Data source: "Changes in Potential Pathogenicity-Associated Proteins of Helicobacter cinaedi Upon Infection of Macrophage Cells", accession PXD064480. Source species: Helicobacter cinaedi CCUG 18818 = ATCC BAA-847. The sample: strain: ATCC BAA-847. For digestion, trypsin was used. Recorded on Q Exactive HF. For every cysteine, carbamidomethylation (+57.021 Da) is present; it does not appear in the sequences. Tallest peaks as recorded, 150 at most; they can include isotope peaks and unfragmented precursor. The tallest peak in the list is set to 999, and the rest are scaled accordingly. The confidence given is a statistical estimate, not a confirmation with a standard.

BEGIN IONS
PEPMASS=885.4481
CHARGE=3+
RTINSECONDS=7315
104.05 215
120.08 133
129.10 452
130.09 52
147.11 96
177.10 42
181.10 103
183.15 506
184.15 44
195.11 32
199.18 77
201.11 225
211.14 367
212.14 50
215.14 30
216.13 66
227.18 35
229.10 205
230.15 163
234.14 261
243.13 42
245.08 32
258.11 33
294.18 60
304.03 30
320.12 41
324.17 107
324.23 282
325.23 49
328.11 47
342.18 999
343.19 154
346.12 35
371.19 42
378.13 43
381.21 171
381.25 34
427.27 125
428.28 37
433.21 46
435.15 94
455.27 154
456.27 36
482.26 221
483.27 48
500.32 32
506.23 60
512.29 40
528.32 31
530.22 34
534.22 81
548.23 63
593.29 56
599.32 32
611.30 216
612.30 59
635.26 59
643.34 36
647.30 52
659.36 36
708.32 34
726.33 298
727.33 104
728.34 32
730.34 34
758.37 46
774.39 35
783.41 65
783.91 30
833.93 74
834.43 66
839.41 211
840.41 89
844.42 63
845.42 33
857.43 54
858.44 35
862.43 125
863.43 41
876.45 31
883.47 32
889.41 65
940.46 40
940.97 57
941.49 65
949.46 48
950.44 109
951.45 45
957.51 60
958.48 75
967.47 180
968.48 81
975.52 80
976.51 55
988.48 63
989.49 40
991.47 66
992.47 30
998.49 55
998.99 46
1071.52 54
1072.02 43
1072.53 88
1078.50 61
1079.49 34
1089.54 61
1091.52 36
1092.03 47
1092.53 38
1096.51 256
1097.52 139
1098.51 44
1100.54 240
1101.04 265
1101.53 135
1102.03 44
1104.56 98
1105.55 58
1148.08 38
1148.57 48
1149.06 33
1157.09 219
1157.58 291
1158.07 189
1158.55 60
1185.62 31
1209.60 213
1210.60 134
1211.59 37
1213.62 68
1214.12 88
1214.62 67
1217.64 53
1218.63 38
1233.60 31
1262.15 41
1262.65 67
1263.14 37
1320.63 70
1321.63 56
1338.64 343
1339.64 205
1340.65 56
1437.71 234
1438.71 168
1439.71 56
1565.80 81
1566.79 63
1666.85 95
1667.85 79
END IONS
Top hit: MPILGFDDVTKVELEQIDETFSK
How sure: 99%
Modified residues: none | Formula: C119H188N26O40S | Theoretical neutral mass: 2653.3197 Da | Precursor mass error: +1.0 ppm | Matched intensity: 82% | Cleavages seen: 21 of 22 | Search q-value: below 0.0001 | Protein match: Flagellar assembly factor FliW (fliW, A0AAI8MLI6)
Ion assignments: y1 = 147.11, y2 = 234.14, y4 = 482.26, y5 = 611.30, y6 = 726.33, y7 = 839.41, y8 = 967.47, y9 = 1096.51, y10 = 1209.60, y11 = 1338.64, y12 = 1437.71, y13 = 1565.80, y13++ = 783.41, y14 = 1666.85, y14++ = 833.93, y15++ = 883.47, y16++ = 940.97, y17++ = 998.49, y19++ = 1100.54, y20++ = 1157.09, y21++ = 1213.62, y22++ = 1262.15, b2 = 229.10, b3 = 342.18, b4 = 455.27, b5 = 512.29, b6 = 659.36, b7 = 774.39, b8 = 889.41, b9 = 988.48, b10 = 1089.54, y1-H2O = 129.10, y1-NH3 = 130.09, y2-H2O = 216.13, y5-H2O = 593.29, y6-H2O = 708.32, y8-H2O = 949.46, y8-NH3 = 950.44, y9-H2O = 1078.50, y9-NH3 = 1079.49, y11-H2O = 1320.63, y19-H2O++ = 1091.52, y20-H2O++ = 1148.08, b3-H2O = 324.17, b10-H2O = 1071.52, a2 = 201.11, a4 = 427.27, int. PI-CO = 183.15, int. IL-CO = 199.18, int. PI = 211.14, int. EL-CO = 215.14, int. IL = 227.18, int. TK = 230.15, int. EL = 243.13, int. DE = 245.08, int. EQ = 258.11, int. GFD = 320.12, int. PIL = 324.23, int. DET-H2O = 328.11, int. DET = 346.12, int. LEQ = 371.19, int. FDD = 378.13, int. PILG = 381.25, int. LGFD = 433.21, int. GFDD = 435.15, int. PILGF = 528.32, int. PILGFD = 643.34, immonium M = 104.05, immonium F = 120.08, int. PI-CO iso1 = 184.15, int. PIL iso1 = 325.23, b3 iso1 = 343.19, a4 iso1 = 428.28, b4 iso1 = 456.27, y4 iso1 = 483.27, y5 iso1 = 612.30, y6 iso1 = 727.33, y6 iso2 = 728.34, y13++ iso1 = 783.91, y14++ iso1 = 834.43, y7 iso1 = 840.41, y8-NH3 iso1 = 951.45, y8 iso1 = 968.48, b9 iso1 = 989.49, y17++ iso1 = 998.99, y19-H2O++ iso1 = 1092.03, y19-H2O++ iso2 = 1092.53, y9 iso1 = 1097.52, y9 iso2 = 1098.51, y19++ iso1 = 1101.04, y19++ iso2 = 1101.53, y19++ iso3 = 1102.03, y20-H2O++ iso1 = 1148.57, y20-H2O++ iso2 = 1149.06, y20++ iso1 = 1157.58, y10 iso1 = 1210.60, y21++ iso1 = 1214.12, y21++ iso2 = 1214.62, y22++ iso1 = 1262.65, y11-H2O iso1 = 1321.63, y11 iso1 = 1339.64, y11 iso2 = 1340.65, y12 iso1 = 1438.71, y12 iso2 = 1439.71, y13 iso1 = 1566.79, y14 iso1 = 1667.85